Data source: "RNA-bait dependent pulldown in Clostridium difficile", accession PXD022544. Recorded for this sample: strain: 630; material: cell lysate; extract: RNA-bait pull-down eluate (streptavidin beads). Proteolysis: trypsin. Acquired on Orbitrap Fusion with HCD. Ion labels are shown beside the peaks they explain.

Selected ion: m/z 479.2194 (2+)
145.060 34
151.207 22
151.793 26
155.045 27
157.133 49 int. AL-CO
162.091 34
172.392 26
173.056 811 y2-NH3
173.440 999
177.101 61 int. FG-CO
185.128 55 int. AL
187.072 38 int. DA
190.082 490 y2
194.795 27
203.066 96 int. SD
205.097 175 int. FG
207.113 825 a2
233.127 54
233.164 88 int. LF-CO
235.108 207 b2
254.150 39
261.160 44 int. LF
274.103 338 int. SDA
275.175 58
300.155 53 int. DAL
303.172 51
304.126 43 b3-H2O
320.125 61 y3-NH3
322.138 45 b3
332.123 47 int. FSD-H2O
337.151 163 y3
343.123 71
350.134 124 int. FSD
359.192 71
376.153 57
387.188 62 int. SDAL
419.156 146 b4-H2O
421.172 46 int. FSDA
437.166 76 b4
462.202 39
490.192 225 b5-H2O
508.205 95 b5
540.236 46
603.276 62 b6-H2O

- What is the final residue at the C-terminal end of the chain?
  Asparagine [N].

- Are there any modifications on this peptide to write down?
  Modifications to report: none.

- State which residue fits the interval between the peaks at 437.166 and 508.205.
  The distance between the peaks is 71.039, which fits the residue mass of alanine (A), 71.037.

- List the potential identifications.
  SFSDALFGN
Posterior probability: 0.99
Runners-up: none found

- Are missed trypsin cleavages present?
  None present.

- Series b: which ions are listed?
  b2, b3, b4 and b5.